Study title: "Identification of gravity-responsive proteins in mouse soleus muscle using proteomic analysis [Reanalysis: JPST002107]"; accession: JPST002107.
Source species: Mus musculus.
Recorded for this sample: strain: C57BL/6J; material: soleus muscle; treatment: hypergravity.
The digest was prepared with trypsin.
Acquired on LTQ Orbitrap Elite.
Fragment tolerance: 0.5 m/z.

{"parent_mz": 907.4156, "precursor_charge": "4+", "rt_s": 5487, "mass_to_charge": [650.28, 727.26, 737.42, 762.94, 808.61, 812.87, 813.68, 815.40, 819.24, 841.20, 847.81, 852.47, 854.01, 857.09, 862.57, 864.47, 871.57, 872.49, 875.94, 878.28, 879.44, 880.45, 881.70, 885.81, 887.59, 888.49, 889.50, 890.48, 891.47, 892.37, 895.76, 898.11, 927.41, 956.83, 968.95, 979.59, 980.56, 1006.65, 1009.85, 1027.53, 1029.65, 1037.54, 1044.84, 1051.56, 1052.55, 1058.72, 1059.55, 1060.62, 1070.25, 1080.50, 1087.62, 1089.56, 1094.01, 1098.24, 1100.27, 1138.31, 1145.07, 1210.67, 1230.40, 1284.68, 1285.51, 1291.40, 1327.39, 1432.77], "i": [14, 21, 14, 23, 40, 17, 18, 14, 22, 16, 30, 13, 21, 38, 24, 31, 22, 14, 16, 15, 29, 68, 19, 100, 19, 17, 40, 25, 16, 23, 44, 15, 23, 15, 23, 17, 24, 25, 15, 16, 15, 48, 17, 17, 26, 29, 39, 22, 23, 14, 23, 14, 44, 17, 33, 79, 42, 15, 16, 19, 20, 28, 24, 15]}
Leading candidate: SKDSEHYKAYEDAAEEFH[Carbamidomethyl]PYIPFFATFDSK (0.70); else SKDSEHYKAYEDAAE[Carbamidomethyl]EFHPYIPFFATFDSK (0.10); else SKDSEHYKAYEDAAEE[Carbamidomethyl]FHPYIPFFATFDSK (0.05)
Organism: Mus musculus
Measured neutral mass: 3625.633 Da
Ion assignments under the best match: 815.40 y(7), 1059.55 y(9), 1432.77 y(12), 887.59 y(14)(2+), 1087.62 y(18)(2+), 1145.07 y(19)(2+), 1291.40 y(21)(2+), 762.94 b(13)(2+), 927.41 b(16)(2+), 1098.24 b(18)(2+), 1284.68 b(21)(2+), 857.09 b(21)(3+), 889.50 b(22)(3+), 650.28 y(6)-H2O, 1060.62 y(9) 13C